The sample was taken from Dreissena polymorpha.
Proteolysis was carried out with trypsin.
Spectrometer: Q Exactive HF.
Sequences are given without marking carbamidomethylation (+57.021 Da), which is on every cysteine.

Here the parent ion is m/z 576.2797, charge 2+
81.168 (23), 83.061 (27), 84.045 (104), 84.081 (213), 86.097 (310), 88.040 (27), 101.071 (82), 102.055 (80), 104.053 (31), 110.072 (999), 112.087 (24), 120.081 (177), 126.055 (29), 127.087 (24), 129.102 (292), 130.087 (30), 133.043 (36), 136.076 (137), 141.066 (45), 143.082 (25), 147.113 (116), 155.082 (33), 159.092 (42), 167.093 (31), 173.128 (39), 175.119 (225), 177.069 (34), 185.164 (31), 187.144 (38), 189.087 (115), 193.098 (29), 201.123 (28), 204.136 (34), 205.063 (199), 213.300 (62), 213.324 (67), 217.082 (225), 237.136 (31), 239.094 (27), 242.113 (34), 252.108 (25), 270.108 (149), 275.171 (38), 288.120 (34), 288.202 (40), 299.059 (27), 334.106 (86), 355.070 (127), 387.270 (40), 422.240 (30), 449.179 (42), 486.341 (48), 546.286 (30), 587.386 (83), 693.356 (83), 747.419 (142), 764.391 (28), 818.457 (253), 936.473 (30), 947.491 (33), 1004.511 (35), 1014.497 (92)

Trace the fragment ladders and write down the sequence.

The precursor's neutral mass is 1150.545 Da, given m/z 576.2797 and charge 2+.

From a start of water plus a proton (19.018), the y ions read from the C-terminal end:
y1 175.119: +156.101 = R
y2 288.202: +113.083 = L/I
y3 387.270: +99.068 = V
y4 486.341: +99.071 = V
y5 587.386: +101.045 = T
y6 747.419: +160.033 = C(+57.02)
y7 818.457: +71.038 = A
y8 947.491: +129.034 = E
y9 1004.511: +57.020 = G
From the last y ion to the intact peptide (MH+): 147.04 = M(+15.99)

b series, read from the N-terminus, starting from a proton (1.007):
b2 205.063: +204.056 = tentatively G + M(+15.99), order unknown
b3 334.106: +129.043 = E

Matched to M[Oxidation]GEACTVVLR, 1150.547 Da calc. Telling L from I takes more than these masses.

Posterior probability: 0.99
Ions assigned:
86.097	L/I immonium
818.457	y7
175.119	y1
205.063	b2
270.108	b3-CH4SO
747.419	y6
84.045	E-H2O immonium
334.106	b3
587.386	y5
102.055	E immonium
486.341	y4
141.066	b2-CH4SO
387.270	y3
288.202	y2
133.043	C(cam) immonium
1004.511	y9
177.069	a2
947.491	y8
104.053	M immonium
112.087	R-NH3 immonium
Further peaks fit a co-eluting peptide: SEATAAAEFAGK (2+), giving y1 147.113, y2 204.136, b2 217.082, y3 275.171, b3 288.120, y4 422.240, y7 693.356, y8 764.391, y10 936.473